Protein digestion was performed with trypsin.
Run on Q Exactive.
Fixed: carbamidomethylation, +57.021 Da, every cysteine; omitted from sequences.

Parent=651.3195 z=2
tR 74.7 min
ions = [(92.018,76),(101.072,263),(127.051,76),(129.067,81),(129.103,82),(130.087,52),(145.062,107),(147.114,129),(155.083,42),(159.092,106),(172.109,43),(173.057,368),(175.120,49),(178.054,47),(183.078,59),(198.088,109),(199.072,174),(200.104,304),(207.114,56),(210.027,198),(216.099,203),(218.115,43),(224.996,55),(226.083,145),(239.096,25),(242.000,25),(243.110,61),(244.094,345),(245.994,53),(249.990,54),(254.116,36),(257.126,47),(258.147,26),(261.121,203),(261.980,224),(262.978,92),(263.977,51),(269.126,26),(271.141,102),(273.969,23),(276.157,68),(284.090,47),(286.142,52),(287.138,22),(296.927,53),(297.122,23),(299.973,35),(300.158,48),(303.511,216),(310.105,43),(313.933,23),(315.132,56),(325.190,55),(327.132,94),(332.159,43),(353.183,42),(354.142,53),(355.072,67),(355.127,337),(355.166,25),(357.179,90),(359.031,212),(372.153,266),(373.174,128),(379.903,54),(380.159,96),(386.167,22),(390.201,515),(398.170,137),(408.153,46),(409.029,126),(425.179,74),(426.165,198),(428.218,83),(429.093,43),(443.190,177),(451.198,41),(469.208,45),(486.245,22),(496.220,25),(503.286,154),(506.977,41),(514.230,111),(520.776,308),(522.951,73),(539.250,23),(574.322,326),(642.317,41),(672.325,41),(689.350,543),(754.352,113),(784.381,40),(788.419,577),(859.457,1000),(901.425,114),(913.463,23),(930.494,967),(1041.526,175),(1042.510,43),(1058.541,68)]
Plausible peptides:
1) N[Deamidated]GAQAAVDAINEK (confidence 98%)
Formula: C53H88N16O22
Monoisotopic mass: 1300.6259 Da
Explained intensity: 68%
Bond coverage: 11 of 12
Precursor neutral mass: 1300.624 Da
Peak annotations: {"y1": 147.11, "y2": 276.16, "y3": 390.20, "y4": 503.29, "y5": 574.32, "y6": 689.35, "y7": 788.42, "y8": 859.46, "y9": 930.49, "b2": 173.06, "b3": 244.09, "b4": 372.15, "b5": 443.19, "b6": 514.23, "y1-H2O": 129.10, "y1-NH3": 130.09, "y2-H2O": 258.15, "y3-NH3": 373.17, "y6-NH3": 672.33, "y9-NH3": 913.46, "y10-NH3": 1041.53, "y10-H2O(2+)": 520.78, "b3-H2O": 226.08, "b4-H2O": 354.14, "b4-NH3": 355.13, "b5-H2O": 425.18, "b5-NH3": 426.17, "b6-H2O": 496.22, "a2": 145.06, "a3": 216.10, "precursor-H2O(2+)": 642.32, "GA internal": 129.07, "AQ-CO internal": 172.11, "AQ internal": 200.10, "GAQ internal": 257.13, "AQA internal": 271.14, "AVD internal": 286.14, "DAI internal": 300.16, "INE internal": 357.18, "AINE internal": 428.22, "immonium Q": 101.07}